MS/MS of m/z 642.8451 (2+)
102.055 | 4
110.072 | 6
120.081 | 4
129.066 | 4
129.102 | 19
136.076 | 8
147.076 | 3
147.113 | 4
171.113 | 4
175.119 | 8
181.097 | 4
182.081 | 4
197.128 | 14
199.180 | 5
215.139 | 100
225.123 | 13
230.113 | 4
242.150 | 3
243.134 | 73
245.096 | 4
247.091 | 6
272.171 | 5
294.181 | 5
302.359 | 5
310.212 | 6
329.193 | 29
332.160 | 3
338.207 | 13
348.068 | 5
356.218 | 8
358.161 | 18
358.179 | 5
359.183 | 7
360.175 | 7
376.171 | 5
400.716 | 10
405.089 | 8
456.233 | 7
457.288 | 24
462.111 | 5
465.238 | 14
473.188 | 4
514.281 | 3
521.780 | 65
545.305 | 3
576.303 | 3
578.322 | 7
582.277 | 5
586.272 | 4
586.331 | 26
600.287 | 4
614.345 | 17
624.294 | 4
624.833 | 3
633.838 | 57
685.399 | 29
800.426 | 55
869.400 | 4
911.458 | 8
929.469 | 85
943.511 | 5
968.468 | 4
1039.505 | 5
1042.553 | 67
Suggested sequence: EIIEDVEKGPR (confidence 99%)
Elemental formula: C55H93N15O20
Matched intensity: 78%
Bond coverage: 10 of 10
Peptide ends: one end was not made by the enzyme
Fragment ions: 102.06 = a_1, 175.12 = y_1, 215.14 = a_2, 225.12 = b_2-H2O, 243.13 = b_2, 272.17 = y_2, 329.19 = y_3, 338.21 = b_3-H2O, 356.22 = b_3, 358.16 = internal-IED, 400.72 = y_7++, 456.23 = y_8-H2O++, 457.29 = y_4, 465.24 = y_8++, 473.19 = internal-EDVE, 521.78 = y_9++, 578.32 = y_10++, 582.28 = b_5-H2O, 586.33 = y_5, 600.29 = b_5, 633.84 = p-H2O++, 685.40 = y_6, 800.43 = y_7, 911.46 = y_8-H2O, 929.47 = y_8, 1042.55 = y_9

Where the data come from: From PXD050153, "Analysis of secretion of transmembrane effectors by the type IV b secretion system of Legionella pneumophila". The sample under study is from Legionella pneumophila. Protease used: trypsin. Recorded with HCD fragmentation (instrument: Q Exactive).